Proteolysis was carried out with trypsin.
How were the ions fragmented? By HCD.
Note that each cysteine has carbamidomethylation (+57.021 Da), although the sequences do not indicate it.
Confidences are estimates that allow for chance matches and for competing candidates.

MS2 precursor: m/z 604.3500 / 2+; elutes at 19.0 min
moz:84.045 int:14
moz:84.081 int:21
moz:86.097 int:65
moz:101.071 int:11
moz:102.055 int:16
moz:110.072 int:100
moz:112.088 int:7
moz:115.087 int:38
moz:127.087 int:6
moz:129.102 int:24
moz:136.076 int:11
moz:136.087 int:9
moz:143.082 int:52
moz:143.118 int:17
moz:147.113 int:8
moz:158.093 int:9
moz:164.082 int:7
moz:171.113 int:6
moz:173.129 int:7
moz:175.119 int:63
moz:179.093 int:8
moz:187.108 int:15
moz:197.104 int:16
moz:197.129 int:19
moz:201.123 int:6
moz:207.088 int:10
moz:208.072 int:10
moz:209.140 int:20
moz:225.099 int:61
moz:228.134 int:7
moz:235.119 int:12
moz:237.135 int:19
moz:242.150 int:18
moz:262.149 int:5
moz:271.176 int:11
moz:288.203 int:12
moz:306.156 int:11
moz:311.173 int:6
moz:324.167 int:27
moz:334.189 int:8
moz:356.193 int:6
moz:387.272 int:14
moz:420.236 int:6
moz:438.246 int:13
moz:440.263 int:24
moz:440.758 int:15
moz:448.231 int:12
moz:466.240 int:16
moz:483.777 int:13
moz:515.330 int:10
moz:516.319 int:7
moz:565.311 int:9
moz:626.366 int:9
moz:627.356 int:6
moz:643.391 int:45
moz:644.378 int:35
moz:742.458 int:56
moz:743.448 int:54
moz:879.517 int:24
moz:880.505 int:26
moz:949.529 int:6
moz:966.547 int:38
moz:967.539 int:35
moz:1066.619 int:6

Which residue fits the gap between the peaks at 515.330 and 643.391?
The peaks are 128.061 apart, matching glutamine (Q) with residue mass 128.059.

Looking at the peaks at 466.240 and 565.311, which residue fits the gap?
Observed 99.071, residue mass 99.068, matched to valine (V).

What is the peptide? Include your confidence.
AAVSHVQQVLR
P(correct): 0.99

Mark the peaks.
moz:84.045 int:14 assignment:immonium Q-17
moz:84.081 int:21 assignment:?
moz:86.097 int:65 assignment:immonium L/I
moz:101.071 int:11 assignment:immonium Q
moz:102.055 int:16 assignment:?
moz:110.072 int:100 assignment:immonium H
moz:112.088 int:7 assignment:immonium R-17
moz:115.087 int:38 assignment:a2
moz:127.087 int:6 assignment:?
moz:129.102 int:24 assignment:?
moz:136.076 int:11 assignment:?
moz:136.087 int:9 assignment:?
moz:143.082 int:52 assignment:b2
moz:143.118 int:17 assignment:int AV-28
moz:147.113 int:8 assignment:?
moz:158.093 int:9 assignment:y1-17
moz:164.082 int:7 assignment:?
moz:171.113 int:6 assignment:int AV
moz:173.129 int:7 assignment:?
moz:175.119 int:63 assignment:y1
moz:179.093 int:8 assignment:?
moz:187.108 int:15 assignment:int VS
moz:197.104 int:16 assignment:int SH-28
moz:197.129 int:19 assignment:?
moz:201.123 int:6 assignment:?
moz:207.088 int:10 assignment:int SH-18
moz:208.072 int:10 assignment:?
moz:209.140 int:20 assignment:int HV-28
moz:225.099 int:61 assignment:int SH
moz:228.134 int:7 assignment:int VQ
moz:235.119 int:12 assignment:?
moz:237.135 int:19 assignment:int HV
moz:242.150 int:18 assignment:b3
moz:262.149 int:5 assignment:?
moz:271.176 int:11 assignment:y2-17
moz:288.203 int:12 assignment:y2
moz:306.156 int:11 assignment:int VSH-18
moz:311.173 int:6 assignment:b4-18
moz:324.167 int:27 assignment:int VSH
moz:334.189 int:8 assignment:?
moz:356.193 int:6 assignment:int VQQ
moz:387.272 int:14 assignment:y3
moz:420.236 int:6 assignment:?
moz:438.246 int:13 assignment:a5
moz:440.263 int:24 assignment:y7^2
moz:440.758 int:15 assignment:?
moz:448.231 int:12 assignment:b5-18
moz:466.240 int:16 assignment:b5
moz:483.777 int:13 assignment:y8^2
moz:515.330 int:10 assignment:y4
moz:516.319 int:7 assignment:?
moz:565.311 int:9 assignment:b6
moz:626.366 int:9 assignment:y5-17
moz:627.356 int:6 assignment:?
moz:643.391 int:45 assignment:y5
moz:644.378 int:35 assignment:?
moz:742.458 int:56 assignment:y6
moz:743.448 int:54 assignment:?
moz:879.517 int:24 assignment:y7
moz:880.505 int:26 assignment:?
moz:949.529 int:6 assignment:y8-17
moz:966.547 int:38 assignment:y8
moz:967.539 int:35 assignment:?
moz:1066.619 int:6 assignment:?

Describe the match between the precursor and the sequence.
Error in ppm: +1.8 (calculated m/z 604.3489).

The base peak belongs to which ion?
Assignment for m/z 110.072: immonium H, i.e. the immonium ion of histidine.